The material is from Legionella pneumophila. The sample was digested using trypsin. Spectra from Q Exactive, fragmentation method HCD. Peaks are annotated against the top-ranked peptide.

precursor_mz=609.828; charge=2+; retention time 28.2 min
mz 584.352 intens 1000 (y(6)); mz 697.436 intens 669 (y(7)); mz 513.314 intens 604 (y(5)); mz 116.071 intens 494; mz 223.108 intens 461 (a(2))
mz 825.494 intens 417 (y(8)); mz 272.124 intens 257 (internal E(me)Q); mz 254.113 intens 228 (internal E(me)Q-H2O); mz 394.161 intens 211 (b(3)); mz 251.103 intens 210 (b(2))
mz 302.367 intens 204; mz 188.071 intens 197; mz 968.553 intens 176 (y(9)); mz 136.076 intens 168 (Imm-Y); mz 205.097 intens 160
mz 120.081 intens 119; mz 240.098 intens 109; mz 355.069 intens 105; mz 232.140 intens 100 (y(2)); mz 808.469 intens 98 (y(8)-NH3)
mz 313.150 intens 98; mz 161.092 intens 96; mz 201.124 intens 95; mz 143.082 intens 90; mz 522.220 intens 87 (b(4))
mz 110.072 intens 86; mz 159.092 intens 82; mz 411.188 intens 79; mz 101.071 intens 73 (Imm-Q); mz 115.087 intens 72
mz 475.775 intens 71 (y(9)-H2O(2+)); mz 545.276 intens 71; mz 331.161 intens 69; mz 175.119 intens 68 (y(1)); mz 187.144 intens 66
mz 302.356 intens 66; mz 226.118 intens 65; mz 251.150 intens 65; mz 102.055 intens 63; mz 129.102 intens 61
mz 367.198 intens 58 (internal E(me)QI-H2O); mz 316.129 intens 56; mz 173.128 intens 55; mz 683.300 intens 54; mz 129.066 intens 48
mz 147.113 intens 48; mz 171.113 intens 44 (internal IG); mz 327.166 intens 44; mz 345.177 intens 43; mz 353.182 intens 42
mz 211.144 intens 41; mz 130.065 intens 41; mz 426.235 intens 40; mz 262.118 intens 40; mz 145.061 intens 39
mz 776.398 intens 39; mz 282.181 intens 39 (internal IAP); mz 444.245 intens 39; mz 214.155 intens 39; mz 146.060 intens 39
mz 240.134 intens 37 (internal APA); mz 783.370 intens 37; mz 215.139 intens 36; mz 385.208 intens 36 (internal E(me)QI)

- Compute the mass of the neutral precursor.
  1217.641 Da. Working: subtract the proton mass 1.00728 from the m/z, then multiply by 2.

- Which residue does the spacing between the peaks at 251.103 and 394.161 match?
  It works out to 143.058, which fits glutamate (E) with methylation (residue mass 143.058).

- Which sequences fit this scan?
  SYE(me)QIAPAIGR, 90%

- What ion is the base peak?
  m/z 584.352 is due to y(6), that is, the last 6 residues (APAIGR), charge 1+.

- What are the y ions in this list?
  y1, y2, y5, y6, y7, y8 and y9.

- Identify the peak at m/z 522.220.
  At m/z 522.220 the ion is b(4), which denotes the first 4 residues (SYEQ), charge 1+.

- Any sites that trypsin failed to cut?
  The peptide contains none.